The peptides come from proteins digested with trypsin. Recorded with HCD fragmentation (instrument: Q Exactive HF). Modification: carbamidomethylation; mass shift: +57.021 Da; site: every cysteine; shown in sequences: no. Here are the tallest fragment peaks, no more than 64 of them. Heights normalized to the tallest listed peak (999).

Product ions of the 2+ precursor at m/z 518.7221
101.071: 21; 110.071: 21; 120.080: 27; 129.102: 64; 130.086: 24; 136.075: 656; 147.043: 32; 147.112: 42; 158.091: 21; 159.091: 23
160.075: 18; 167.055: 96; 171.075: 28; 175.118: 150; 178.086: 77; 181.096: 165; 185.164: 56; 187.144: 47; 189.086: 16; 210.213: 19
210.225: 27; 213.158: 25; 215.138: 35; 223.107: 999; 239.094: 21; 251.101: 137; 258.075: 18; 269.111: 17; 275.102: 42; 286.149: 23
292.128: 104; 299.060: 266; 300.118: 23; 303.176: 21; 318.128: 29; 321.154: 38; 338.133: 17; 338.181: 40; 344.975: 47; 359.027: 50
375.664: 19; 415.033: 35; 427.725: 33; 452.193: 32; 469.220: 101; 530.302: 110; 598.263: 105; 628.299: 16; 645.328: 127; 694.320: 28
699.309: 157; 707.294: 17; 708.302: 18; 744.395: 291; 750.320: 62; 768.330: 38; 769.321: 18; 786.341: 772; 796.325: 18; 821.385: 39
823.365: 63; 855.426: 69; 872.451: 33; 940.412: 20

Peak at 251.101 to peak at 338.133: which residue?
A residue mass of 87.032, that of serine (S), matches the observed gap of 87.032.

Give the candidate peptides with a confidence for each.
SYSTEMYR
ID confidence: 99%
Next best: none

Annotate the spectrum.
y1 175.118
y2 338.181
y3 469.220
y4 598.263
y5 699.309
y6 786.341
b2 251.101
b3 338.133
y1-NH3 158.091
y2-NH3 321.154
y3-NH3 452.193
y6-H2O 768.330
y6-NH3 769.321
a2 223.107
internal ST-H2O 171.075
internal ST 189.086
internal STE-H2O 300.118
internal STE 318.128
imm(Y) 136.075
Likely co-fragmented peptide: YQVDNLQR (2+), giving b2 292.128, y2 303.176, y4 530.302, y5 645.328, y6 744.395, y7 872.451